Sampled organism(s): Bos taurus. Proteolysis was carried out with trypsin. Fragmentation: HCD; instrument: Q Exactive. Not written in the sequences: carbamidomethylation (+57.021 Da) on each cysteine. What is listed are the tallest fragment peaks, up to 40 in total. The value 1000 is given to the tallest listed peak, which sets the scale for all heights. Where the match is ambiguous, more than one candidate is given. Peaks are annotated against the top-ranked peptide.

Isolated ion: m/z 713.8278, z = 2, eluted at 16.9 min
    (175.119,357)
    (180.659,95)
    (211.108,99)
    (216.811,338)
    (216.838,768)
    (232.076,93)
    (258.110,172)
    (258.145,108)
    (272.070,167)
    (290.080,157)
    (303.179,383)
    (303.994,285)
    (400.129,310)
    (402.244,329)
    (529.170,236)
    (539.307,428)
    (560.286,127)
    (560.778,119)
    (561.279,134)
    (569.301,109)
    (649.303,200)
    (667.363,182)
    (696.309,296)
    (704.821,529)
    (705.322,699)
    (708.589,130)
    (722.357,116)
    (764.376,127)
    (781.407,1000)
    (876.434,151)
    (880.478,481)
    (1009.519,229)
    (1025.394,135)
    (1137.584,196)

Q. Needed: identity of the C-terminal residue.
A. Residue: arginine (R).

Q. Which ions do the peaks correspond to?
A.
m/z 175.119: y1
m/z 303.179: y2
m/z 402.244: y3
m/z 539.307: y4
m/z 667.363: y5
m/z 781.407: y6
m/z 880.478: y7
m/z 1009.519: y8
m/z 1137.584: y9
m/z 569.301: y9 2+
m/z 649.303: y10 2+
m/z 290.080: b2
m/z 1025.394: b8
m/z 764.376: y6-NH3
m/z 560.286: y9-H2O 2+
m/z 560.778: y9-NH3 2+
m/z 272.070: b2-H2O
m/z 400.129: b3-H2O
m/z 529.170: b4-H2O
m/z 704.821: p-H2O 2+
m/z 705.322: p-NH3 2+
m/z 258.110: QE internal
m/z 561.279: y9-NH3 2+ isotope

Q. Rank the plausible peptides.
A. ECQEVNQHVQR - 99%